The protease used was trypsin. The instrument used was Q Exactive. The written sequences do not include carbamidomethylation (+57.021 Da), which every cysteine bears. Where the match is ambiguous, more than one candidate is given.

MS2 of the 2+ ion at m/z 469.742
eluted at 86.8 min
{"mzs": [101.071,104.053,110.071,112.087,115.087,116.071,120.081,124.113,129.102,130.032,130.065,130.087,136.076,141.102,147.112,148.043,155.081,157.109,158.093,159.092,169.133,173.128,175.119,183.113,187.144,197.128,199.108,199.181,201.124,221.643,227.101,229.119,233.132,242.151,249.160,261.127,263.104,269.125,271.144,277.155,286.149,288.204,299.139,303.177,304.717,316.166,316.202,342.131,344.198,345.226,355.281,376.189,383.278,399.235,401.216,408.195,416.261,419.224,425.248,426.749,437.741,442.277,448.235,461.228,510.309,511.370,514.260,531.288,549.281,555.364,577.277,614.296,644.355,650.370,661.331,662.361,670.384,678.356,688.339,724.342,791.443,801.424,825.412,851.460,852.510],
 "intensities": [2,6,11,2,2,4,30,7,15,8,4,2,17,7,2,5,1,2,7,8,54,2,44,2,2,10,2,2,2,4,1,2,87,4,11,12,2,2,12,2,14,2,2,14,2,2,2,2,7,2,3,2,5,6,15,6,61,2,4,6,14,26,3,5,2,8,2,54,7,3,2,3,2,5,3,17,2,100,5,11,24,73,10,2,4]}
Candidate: M[+15.9949]LFDIQR (0.99)
PTMs: oxidation on M1 | Chemical formula: C41H67N11O12S | Explained intensity: 55% | Bond coverage: 6 of 6 | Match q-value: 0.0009 | Stretches of unproven order: none
Matched peaks: imm Q = 101.071, imm M = 104.053, imm R-NH3 = 112.087, imm F = 120.081, y1-H2O = 157.109, y1-NH3 = 158.093, y1 = 175.119, b2-CH4SO = 197.128, internal DI-CO = 201.124, internal DI = 229.119, a2 = 233.132, internal IQ = 242.151, b2 = 261.127, internal FD = 263.104, y2-NH3 = 286.149, y2 = 303.177, b3-CH4SO = 344.198, internal LFD = 376.189, y3-NH3 = 399.235, b3 = 408.195, y3 = 416.261, precursor-CH4SO^2 = 437.741, precursor-NH3^2 = 461.228, y4-NH3 = 514.260, y4 = 531.288, y5-NH3 = 661.331, y5 = 678.356, y6 = 791.443